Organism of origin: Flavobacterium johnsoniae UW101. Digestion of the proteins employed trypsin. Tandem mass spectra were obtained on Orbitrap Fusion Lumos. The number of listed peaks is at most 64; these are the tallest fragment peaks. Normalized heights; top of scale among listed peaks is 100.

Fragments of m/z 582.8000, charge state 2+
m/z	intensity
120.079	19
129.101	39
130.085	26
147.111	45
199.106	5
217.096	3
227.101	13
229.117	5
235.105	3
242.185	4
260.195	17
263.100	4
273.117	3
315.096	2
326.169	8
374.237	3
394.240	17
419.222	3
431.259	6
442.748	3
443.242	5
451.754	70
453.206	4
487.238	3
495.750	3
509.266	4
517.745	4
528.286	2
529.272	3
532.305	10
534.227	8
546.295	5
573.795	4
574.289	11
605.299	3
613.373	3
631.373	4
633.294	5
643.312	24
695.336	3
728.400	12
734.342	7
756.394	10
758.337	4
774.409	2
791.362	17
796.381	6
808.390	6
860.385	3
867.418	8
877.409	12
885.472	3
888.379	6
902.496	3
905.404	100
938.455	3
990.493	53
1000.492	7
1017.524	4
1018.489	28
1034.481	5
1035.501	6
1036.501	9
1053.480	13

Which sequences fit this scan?
FDDRVTGNLK, 99%

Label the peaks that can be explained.
120.079 → imm(F)
129.101 → y1-H2O
130.085 → y1-NH3
147.111 → y1
235.105 → a2
242.185 → y2-H2O
260.195 → y2
263.100 → b2
273.117 → int(TGN)
374.237 → y3
394.240 → y7++
431.259 → y4
442.748 → y8-H2O++
443.242 → y8-NH3++
451.754 → y8++
453.206 → b8++
509.266 → y9++
532.305 → y5
534.227 → b4
573.795 → parent-H2O++
574.289 → parent-NH3++
605.299 → a5
631.373 → y6
633.294 → b5
734.342 → b6
791.362 → b7
877.409 → a8
885.472 → y8-NH3
888.379 → b8-NH3
902.496 → y8
905.404 → b8
990.493 → a9
1017.524 → y9
1018.489 → b9

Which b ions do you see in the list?
b2, b4, b5, b6, b7, b8 and b9.

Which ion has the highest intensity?
Peak m/z 905.404 -> b8: the first 8 residues (FDDRVTGN), charge 1+.

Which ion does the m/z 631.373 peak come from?
The peak at m/z 631.373 is y6: the last 6 residues (VTGNLK), charge 1+.